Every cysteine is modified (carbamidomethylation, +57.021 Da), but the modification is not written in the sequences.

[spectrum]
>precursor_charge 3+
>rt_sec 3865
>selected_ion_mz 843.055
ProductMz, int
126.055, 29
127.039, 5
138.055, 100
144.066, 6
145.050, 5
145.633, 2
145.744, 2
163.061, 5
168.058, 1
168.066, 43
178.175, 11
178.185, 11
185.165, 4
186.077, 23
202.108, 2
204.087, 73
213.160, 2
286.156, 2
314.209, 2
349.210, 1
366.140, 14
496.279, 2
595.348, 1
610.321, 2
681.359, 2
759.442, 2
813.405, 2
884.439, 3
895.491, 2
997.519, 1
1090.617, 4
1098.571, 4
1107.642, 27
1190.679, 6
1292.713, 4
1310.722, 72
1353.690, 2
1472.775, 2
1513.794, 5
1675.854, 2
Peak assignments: 138.055 oxonium HexNAc fragment, 144.066 oxonium HexNAc fragment, 168.066 oxonium HexNAc-2H2O, 185.165 a2, 186.077 oxonium HexNAc-H2O, 204.087 oxonium HexNAc, 213.160 b2, 314.209 b3, 349.210 y3, 366.140 oxonium HexHexNAc, 496.279 y4, 595.348 b6-NH3, 610.321 y5, 681.359 y6, 759.442 b7, 895.491 y8, 1107.642 Y0, 1310.722 Y1, 1513.794 Y2, 1675.854 Y3
Best candidate: VLTLAN(HexNAc3Hex5)FTTK [90%]
PTMs: an N-glycan of composition HexNAc3Hex5 on N6; Explained intensity: 79%; Bonds covered: 6 of 9; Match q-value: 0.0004; Source protein: Thy-1 membrane glycoprotein (Thy1, P01831); Location: 89-98; Precursor neutral mass: 2526.143 Da

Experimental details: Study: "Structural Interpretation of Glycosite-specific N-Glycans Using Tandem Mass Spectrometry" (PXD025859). Recorded for this sample: organism: Mus musculus; material: brain; treatment: fucosidase. The peptides result from digestion with trypsin. Acquisition: HCD on Orbitrap Fusion Lumos.